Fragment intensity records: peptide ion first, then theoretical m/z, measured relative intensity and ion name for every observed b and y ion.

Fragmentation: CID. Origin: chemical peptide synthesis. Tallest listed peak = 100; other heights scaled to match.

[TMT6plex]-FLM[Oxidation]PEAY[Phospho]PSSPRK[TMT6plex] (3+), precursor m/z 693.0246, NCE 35
315.218	2	y3++
358.734	2	y4++
376.276	1	y1
377.239	2	b1
450.777	3	y6++
490.323	2	b2
607.810	3	y8++
637.358	3	b3
672.332	100	y9++
720.858	6	y10++
863.453	1	b5

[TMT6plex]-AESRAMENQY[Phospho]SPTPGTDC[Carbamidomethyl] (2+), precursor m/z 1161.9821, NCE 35
430.250	5	b2
549.197	61	y5
623.806	2	b9++
650.245	3	y6
673.383	5	b4
744.420	4	b5
745.321	4	b10++
747.298	13	y7
788.837	4	b11++
834.330	12	y8
875.461	11	b6
887.887	13	b13++
936.413	2	b14++
964.924	7	b15++
1004.503	24	b7
1015.448	7	b16++
1072.962	100	b17++
1077.359	2	y9
1118.546	12	b8
1205.418	2	y10
1246.605	10	b9
1319.461	5	y11
1448.504	1	y12
1489.634	18	b10
1576.666	17	b11
1579.544	2	y13
1650.581	2	y14
1673.719	1	b12
1774.767	26	b13
1893.714	4	y16

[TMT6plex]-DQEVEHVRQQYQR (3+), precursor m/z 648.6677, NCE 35
303.178	4	y2
345.197	28	b1
439.733	2	y6++
466.241	5	y3
473.256	9	b2
484.238	48	b6++
489.267	6	y7++
533.772	10	b7++
557.797	91	y8++
594.299	13	y4
602.298	58	b3
611.823	25	b8++
622.318	19	y9++
671.852	51	y10++
675.852	10	b9++
701.367	26	b4
722.358	24	y5
736.374	8	y11++
739.881	20	b10++
800.403	86	y12++
821.413	22	b11++
830.409	96	b5
878.459	8	y6
885.442	100	b12++
967.468	8	b6
1066.537	4	b7

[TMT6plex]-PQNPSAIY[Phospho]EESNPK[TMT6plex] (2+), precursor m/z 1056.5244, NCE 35
376.276	16	y1
455.282	25	b2
473.328	100	y2
569.324	54	b3
587.371	10	y3
588.263	3	y7++
666.377	5	b4
674.403	24	y4
680.323	1	y9++
723.839	4	y10++
753.409	15	b5
772.366	5	y11++
803.446	13	y5
824.446	21	b6
829.387	4	y12++
932.489	14	y6
937.530	34	b7
1175.518	16	y7
1180.560	9	b8
1288.602	11	y8
1309.603	11	b9
1359.640	13	y9
1438.645	20	b10
1446.672	13	y10
1525.677	14	b11
1543.724	51	y11
1639.720	63	b12
1657.767	7	y12
1736.773	3	b13
1785.826	6	y13

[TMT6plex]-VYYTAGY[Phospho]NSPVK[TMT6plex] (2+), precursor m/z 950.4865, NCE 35
329.239	39	b1
376.276	92	y1
475.344	7	y2
492.302	75	b2
537.265	1	y7++
572.397	100	y3
623.308	3	y9++
655.365	86	b3
659.429	37	y4
704.839	2	y10++
756.413	73	b4
773.472	32	y5
786.371	2	y11++
827.450	51	b5
884.472	21	b6
1016.502	10	y6
1073.523	62	y7
1127.501	19	b7
1144.560	62	y8
1241.544	25	b8
1245.608	60	y9
1328.576	18	b9
1408.671	36	y10
1524.697	40	b11
1571.734	37	y11

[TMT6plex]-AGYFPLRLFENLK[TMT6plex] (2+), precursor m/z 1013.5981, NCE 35
301.207	5	b1
358.229	14	b2
376.276	54	y1
489.360	25	y2
496.803	1	y6++
517.803	3	b7++
521.292	51	b3
574.853	5	y7++
603.403	57	y3
631.395	3	y8++
647.879	7	b9++
668.361	66	b4
679.922	15	y9++
712.400	25	b10++
732.445	22	y4
753.456	12	y10++
765.413	7	b5
769.422	43	b11++
825.964	19	b12++
834.987	42	y11++
863.498	26	y12++
878.497	51	b6
879.514	40	y5
992.598	100	y6
1034.599	16	b7
1147.682	7	b8
1148.699	24	y7
1261.783	5	y8
1294.751	17	b9
1358.836	57	y9
1423.794	80	b10
1505.904	25	y10
1537.836	20	b11
1650.921	34	b12
1668.968	30	y11
1725.989	21	y12

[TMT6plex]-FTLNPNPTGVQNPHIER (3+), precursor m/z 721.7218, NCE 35
277.656	2	y4++
304.162	8	y2
326.182	3	y5++
377.239	2	b1
383.204	2	y6++
417.246	8	y3
447.233	2	y7++
478.286	5	b2
496.767	3	y8++
525.278	7	y9++
554.305	6	y4
575.802	3	y10++
591.370	14	b3
624.328	100	y11++
651.357	43	y5
705.413	98	b4
729.876	3	y13++
765.400	26	y6
802.466	2	b5
873.960	16	b14++
893.459	27	y7
916.509	83	b6
930.502	22	b15++
992.527	7	y8
995.023	18	b16++
1049.549	26	y9
1114.609	4	b8
1150.596	5	y10
1171.631	4	b9
1247.649	27	y11
1270.699	2	b10
1398.758	1	b11